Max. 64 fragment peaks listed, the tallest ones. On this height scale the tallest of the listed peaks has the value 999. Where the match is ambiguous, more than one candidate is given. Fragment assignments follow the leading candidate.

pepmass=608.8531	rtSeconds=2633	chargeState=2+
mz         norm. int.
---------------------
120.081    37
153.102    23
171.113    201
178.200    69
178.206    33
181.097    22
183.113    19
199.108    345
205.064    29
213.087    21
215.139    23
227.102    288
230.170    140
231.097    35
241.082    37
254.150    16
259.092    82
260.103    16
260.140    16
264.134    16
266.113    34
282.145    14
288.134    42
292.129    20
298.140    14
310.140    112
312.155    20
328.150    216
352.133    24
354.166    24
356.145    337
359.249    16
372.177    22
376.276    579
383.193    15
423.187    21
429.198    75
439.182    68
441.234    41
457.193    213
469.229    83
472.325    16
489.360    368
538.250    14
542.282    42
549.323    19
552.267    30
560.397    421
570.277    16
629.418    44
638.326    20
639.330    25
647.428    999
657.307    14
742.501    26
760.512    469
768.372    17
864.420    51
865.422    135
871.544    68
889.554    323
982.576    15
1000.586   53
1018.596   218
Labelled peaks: {"376.276": "y1 +K[TMT6plex]", "489.360": "y2 +I", "560.397": "y3 +A", "647.428": "y4 +S", "760.512": "y5 +L", "889.554": "y6 +E", "1018.596": "y7 +E", "199.108": "b2 +TP", "328.150": "b3 +E", "457.193": "b4 +E", "570.277": "b5 +L", "657.307": "b6 +S", "359.249": "y1-NH3", "629.418": "y4-H2O", "742.501": "y5-H2O", "871.544": "y6-H2O", "1000.586": "y7-H2O", "549.323": "y8-H2O 2+", "181.097": "b2-H2O", "310.140": "b3-H2O", "439.182": "b4-H2O", "552.267": "b5-H2O", "171.113": "a2", "429.198": "a4", "542.282": "a5", "227.102": "internal-PE", "231.097": "internal-EE-CO", "241.082": "internal-EE-H2O", "259.092": "internal-EE", "354.166": "internal-EEL-H2O", "356.145": "internal-PEE", "372.177": "internal-EEL", "469.229": "internal-PEEL", "230.170": "tag ion"}
Call: TPEELSAIK[TMT6plex] (99%)
Mods: a TMT 6/10/11-plex tag on K9
Calculated mass: 1215.6914 Da
Intensity explained: 88%
Measured neutral mass: 1215.692 Da

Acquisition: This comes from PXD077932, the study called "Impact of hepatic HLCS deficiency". Species sampled: Mus musculus. Liver lysed in 8 M urea/TEAB, digested with LysC and trypsin, TMT 10-plex labelled, basic pH reverse-phase fractionation into 24 fractions, each run 2 h on Easy nLC 1200 with Orbitrap Fusion Lumos, HCD MS2. Experimental condition: run type: fraction series; material: liver; genotype: Hlcs floxed; time: 24 h fasted; tmt mix: eGFP-injected control and iCre-injected Hlcs liver knockout; fraction: 12. Digested with trypsin. Fragmentation by HCD; spectra measured on Orbitrap Fusion Lumos.